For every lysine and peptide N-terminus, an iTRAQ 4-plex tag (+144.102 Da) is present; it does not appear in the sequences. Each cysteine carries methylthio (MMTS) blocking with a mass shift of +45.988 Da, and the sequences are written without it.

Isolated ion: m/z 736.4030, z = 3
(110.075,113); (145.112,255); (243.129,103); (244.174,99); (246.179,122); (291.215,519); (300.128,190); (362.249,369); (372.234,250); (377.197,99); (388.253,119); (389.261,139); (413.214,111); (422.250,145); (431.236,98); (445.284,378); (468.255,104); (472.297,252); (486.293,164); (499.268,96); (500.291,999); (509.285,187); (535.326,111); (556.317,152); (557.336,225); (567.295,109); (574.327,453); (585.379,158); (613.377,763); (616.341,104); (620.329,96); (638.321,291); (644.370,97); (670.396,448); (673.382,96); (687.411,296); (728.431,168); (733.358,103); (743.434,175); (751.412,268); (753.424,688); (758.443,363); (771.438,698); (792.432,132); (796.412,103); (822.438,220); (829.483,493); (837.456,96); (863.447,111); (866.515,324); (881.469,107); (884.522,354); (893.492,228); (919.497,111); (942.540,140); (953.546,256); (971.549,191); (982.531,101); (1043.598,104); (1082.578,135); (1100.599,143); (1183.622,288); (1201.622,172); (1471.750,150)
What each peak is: 291.22: y1, 362.25: y2, 509.29: y3, 638.32: y4, 751.41: y5, 822.44: y6, 893.49: y7, 372.23: b2, 500.29: b3, 613.38: b4, 670.40: b5, 771.44: b6, 884.52: b7, 971.55: b8, 1100.60: b9, 1201.62: b10, 445.28: y3-CH4SO, 574.33: y4-CH4SO, 620.33: y4-H2O, 687.41: y5-CH4SO, 758.44: y6-CH4SO, 829.48: y7-CH4SO, 753.42: b6-H2O, 866.52: b7-H2O, 953.55: b8-H2O, 1082.58: b9-H2O, 1183.62: b10-H2O, 472.30: a3, 585.38: a4, 413.21: NQIG internal
Call: LNQIGTLSETLAAIEM(ox)AK - 0.99
Calculated monoisotopic mass: 2206.2123 Da
Mass error: -11.4 ppm
Bonds covered: 16 of 17
Precursor neutral mass: 2206.187 Da
Order not shown by the fragments: L1-N2

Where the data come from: Sample origin: Acidithiobacillus ferrooxidans ATCC 53993. Conditions of this sample: strain: ATCC 53993; material: cells; itraq mix: control (114), adapted to 100 mM CdSO4 (115), 60 min shock in 75 mM CdSO4 (116). Enzyme used for proteolysis: trypsin. The mass spectrometer was TripleTOF 5600.